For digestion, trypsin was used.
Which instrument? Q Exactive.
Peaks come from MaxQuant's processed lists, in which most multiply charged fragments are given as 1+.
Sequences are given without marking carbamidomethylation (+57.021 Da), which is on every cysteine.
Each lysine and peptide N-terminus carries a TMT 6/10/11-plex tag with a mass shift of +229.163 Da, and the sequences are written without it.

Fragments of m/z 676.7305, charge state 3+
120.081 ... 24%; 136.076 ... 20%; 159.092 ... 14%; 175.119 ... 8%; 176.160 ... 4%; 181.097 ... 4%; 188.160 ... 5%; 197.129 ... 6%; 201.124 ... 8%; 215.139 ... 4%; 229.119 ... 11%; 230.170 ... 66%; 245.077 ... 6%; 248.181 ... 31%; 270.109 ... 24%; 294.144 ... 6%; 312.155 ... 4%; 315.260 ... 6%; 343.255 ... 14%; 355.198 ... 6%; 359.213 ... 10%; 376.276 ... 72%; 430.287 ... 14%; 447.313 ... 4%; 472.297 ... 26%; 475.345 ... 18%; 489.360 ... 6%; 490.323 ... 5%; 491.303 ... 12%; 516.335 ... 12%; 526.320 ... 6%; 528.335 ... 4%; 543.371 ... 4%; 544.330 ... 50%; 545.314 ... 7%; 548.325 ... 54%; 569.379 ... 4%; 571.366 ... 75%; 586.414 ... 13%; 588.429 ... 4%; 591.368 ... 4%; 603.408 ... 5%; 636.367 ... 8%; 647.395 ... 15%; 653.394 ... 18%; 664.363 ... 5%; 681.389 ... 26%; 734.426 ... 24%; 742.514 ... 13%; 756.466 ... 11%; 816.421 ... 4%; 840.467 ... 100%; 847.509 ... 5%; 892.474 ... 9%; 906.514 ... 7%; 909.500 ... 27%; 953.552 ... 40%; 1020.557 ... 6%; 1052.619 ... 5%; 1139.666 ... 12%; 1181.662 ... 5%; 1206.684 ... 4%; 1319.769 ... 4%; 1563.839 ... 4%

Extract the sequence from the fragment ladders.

The precursor at m/z 676.7305, charge 3+, has a neutral mass of 2027.170 Da.

Reading from the C-terminal end, the y series starts at water plus a proton (19.018):
y1 376.276: +357.258 = K(+229.16)
y2 491.303: +115.027 = D
y3 548.325: +57.022 = G
y4 647.395: +99.070 = V
y5 734.426: +87.031 = S
y6 847.509: +113.083 = L/I
The last y ion falls 1180.67 short of MH+, which corresponds to a gap, left open

b ions: N-terminus first, starting mass one proton (1.007):
b1 359.213: +358.206 = E with the terminal +229.16
b2 472.297: +113.084 = L/I
b3 571.366: +99.069 = V
b 840.467: +269.101 = a gap, left open
b 953.552: +113.085 = L/I
b 1052.619: +99.067 = V
b 1181.662: +129.043 = E

These singly charged ions give only part of the sequence: ELV[269.101]LVELSVGDK. Read L as L or I.

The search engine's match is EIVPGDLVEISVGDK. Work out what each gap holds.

269.101: PGD, 269.101 by calculation
Total: 2027.156 Da calculated, 2027.170 Da from the precursor.

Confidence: high, 90%
Annotated peaks: int. VP at 197.129, int. IS at 201.124, int. DL at 229.119, whole tag at 230.170, int. PGD at 270.109, b1 at 359.213, y1 at 376.276, b2 at 472.297, y2 at 491.303, a3 at 543.371, y3 at 548.325, b3 at 571.366, y4 at 647.395, y5 at 734.426, b6 at 840.467, y6 at 847.509, b7 at 953.552, b8 at 1052.619, b9 at 1181.662